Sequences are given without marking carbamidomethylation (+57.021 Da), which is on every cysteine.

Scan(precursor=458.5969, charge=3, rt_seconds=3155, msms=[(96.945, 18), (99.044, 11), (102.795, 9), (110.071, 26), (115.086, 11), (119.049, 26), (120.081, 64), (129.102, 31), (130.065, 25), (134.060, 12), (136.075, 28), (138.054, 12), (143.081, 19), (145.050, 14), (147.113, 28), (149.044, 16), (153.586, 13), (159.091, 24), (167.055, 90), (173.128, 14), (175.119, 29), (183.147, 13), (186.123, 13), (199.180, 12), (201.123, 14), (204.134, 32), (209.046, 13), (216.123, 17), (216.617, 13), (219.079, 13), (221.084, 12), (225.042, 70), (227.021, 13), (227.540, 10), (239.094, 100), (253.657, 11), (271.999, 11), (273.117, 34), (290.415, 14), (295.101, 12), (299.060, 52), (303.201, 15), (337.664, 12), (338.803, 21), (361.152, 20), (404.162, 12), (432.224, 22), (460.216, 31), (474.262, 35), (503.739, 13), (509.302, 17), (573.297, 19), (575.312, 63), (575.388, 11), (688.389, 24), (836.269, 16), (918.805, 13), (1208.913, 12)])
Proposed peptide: AAAM(+15.99)VLIITGNVGK (99%)
Mods: oxidation on M4; Matched intensity: 31%; Bonds covered: 10 of 13; Measured neutral mass: 1372.769 Da; Order taken from the database: A3-M4, G10-N11
Peak labels:
115.086  a2
129.102  y1-18
143.081  b2
147.113  y1
186.123  a3
204.134  y2
273.117  internal-TGN
303.201  y3
361.152  b4
432.224  a5
460.216  b5
474.262  y5
509.302  b6-64
573.297  b6
575.312  y6
688.389  y7

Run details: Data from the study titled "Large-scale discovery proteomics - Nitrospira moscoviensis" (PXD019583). The sample is from Nitrospira moscoviensis. Recorded for this sample: run type: fraction series; strain: M-1; genome: NZ_CP011801.1; material: cells; medium: NOB mineral salts medium with nitrite; setting: membrane bioreactor, steady state; extract: soluble protein fraction, high pH reversed-phase fractionated; fraction: high pH fraction 8. Digestion enzyme: trypsin. These spectra were measured on Q Exactive.